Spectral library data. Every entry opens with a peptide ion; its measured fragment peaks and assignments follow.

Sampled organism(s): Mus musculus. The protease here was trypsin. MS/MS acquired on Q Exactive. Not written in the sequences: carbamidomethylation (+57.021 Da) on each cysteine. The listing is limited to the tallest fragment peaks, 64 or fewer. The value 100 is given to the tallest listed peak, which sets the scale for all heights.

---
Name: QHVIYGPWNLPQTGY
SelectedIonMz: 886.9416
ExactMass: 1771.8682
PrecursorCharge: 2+
mzs: [101.071, 110.071, 115.087, 120.081, 130.065, 136.076, 159.076, 159.092, 182.081, 198.123, 220.119, 221.103, 226.118, 239.102, 248.113, 249.098, 266.124, 284.139, 309.155, 320.171, 327.165, 340.150, 347.182, 348.166, 365.192, 384.187, 398.181, 433.172, 433.254, 455.203, 460.266, 461.248, 478.278, 511.265, 547.249, 548.232, 565.261, 568.287, 623.331, 624.313, 641.338, 698.362, 731.349, 857.855, 981.495, 1077.519, 1078.510, 1095.529, 1191.597, 1208.612]
intensities: [7, 12, 24, 16, 6, 18, 10, 10, 28, 16, 7, 8, 100, 17, 16, 39, 22, 6, 9, 6, 33, 5, 12, 34, 44, 9, 13, 6, 10, 8, 10, 16, 12, 5, 16, 11, 39, 12, 5, 6, 9, 11, 5, 8, 6, 5, 8, 5, 10, 7]
assignment: ["a1+", "H immonium", null, null, null, "Y immonium", "TG internal", "W immonium", "y1+", "PQ-CO internal", null, null, "PQ internal", "y2+", "b2-H2O+", "b2-NH3+", "b2+", "PW internal", "PQT-H2O internal", null, "PQT internal", "y3+", "b3-H2O+", "b3-NH3+", "b3+", "PQTG internal", "PWN internal", null, null, "GPWN internal", "b4-H2O+", "b4-NH3+", "b4+", "PWNL internal", "y5-H2O+", "y5-NH3+", "y5+", null, "b5-H2O+", "b5-NH3+", "b5+", "b6+", null, null, "b8+", "b9-H2O+", "b9-NH3+", "b9+", "b10-NH3+", "b10+"]
Certainty: 99%

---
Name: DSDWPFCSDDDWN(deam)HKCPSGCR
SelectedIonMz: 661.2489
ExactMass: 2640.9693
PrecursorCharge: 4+
mzs: [103.055, 110.072, 115.050, 116.017, 117.057, 120.081, 129.102, 130.050, 130.065, 132.081, 133.043, 136.076, 139.050, 143.045, 157.061, 159.092, 165.102, 170.060, 175.071, 175.119, 185.056, 187.087, 203.066, 217.133, 220.075, 228.098, 245.128, 248.070, 253.093, 266.160, 274.118, 284.103, 300.082, 302.113, 308.106, 318.093, 392.171, 405.159, 466.758, 476.178, 479.203, 501.223, 504.172, 559.234, 576.255, 593.151, 651.775, 709.290, 709.791, 713.607, 736.285, 766.805, 767.303, 824.318, 824.817, 859.328, 864.380, 867.835, 939.339, 947.846, 1001.440, 1021.381, 1116.473, 1159.410]
intensities: [2, 19, 3, 2, 3, 28, 7, 7, 12, 13, 10, 2, 4, 3, 6, 100, 10, 7, 16, 6, 17, 4, 10, 37, 3, 2, 13, 2, 3, 5, 10, 5, 17, 4, 3, 11, 4, 6, 2, 4, 3, 7, 3, 2, 29, 4, 4, 3, 3, 2, 27, 3, 3, 2, 3, 2, 13, 7, 4, 9, 10, 5, 4, 2]
assignment: [null, "H immonium", null, null, null, "F immonium", null, null, null, null, "C(cam) immonium", null, null, null, null, "W immonium", null, null, "a2+", "y1+", "b2-H2O+", null, "b2+", "PF-CO internal", "CS-CO internal", null, "PF internal", "CS internal", "N(deam)H internal", "HK internal", "DW-CO internal", null, "b3-H2O+", "DW internal", "FC internal", "b3+", "y3+", "PFC internal", null, "a4+", "y4+", "y8++", "b4+", "y5-NH3+", "y5+", null, "y10++", "y11++", "y11++ 13C", "y17+++", "y6+", "y12++", "y12++ 13C", "y13++", "y13++ 13C", null, "y7+", "y14++", "y15-NH3++", "y15++", "y8+", "y16++", "y9+", null]
Certainty: 98%